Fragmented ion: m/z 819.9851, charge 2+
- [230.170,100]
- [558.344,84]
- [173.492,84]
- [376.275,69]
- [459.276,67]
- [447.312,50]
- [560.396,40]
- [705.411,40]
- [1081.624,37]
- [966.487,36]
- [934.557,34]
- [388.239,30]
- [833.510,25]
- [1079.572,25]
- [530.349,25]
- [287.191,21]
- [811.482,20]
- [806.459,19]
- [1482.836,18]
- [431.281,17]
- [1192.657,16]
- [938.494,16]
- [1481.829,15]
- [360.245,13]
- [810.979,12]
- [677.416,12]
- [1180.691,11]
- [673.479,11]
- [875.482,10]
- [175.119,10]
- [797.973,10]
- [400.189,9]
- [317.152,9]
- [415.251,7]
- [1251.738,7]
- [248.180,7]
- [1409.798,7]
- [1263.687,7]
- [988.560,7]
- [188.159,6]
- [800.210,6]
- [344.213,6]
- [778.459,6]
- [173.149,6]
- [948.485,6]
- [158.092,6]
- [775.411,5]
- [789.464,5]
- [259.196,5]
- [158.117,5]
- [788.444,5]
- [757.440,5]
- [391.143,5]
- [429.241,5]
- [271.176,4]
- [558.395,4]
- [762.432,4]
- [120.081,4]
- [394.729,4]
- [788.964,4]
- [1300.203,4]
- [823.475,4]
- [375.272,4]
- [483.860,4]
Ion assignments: {"y1": 376.275, "y2": 447.312, "y3": 560.396, "y4": 673.479, "y5": 833.510, "y6": 934.557, "y7": 1081.624, "y8": 1180.691, "y9": 1251.738, "b1": 287.191, "b2": 388.239, "b3": 459.276, "b4": 558.344, "b5": 705.411, "b6": 806.459, "b7": 966.487, "b8": 1079.572, "b9": 1192.657, "b10": 1263.687, "b6-H2O": 788.444, "b7-H2O": 948.485, "a1": 259.196, "a2": 360.245, "a3": 431.281, "a4": 530.349, "a5": 677.416, "a6": 778.459, "a7": 938.494, "precursor-H2O++": 810.979, "F immonium": 120.081, "cleaved tag": 230.170, "precursor-H2O++ isotope": 811.482}
Suggested sequence: (tmt)-GTAVFTC(cam)ILAK(tmt)
Probability correct: 0.99
Close rivals: -
Chemical formula: C69[13C]8H129N15[15N]2O19S
Precursor error: -1.5 ppm
Explained intensity: 75%
Cleavages seen: 10 of 10
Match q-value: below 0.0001

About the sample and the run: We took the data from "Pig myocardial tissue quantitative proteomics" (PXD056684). The sample comes from Sus scrofa domesticus. The sample: strain: Large White; material: myocardial tissue. Protease used: trypsin. How were the spectra acquired? On Orbitrap Fusion, using HCD.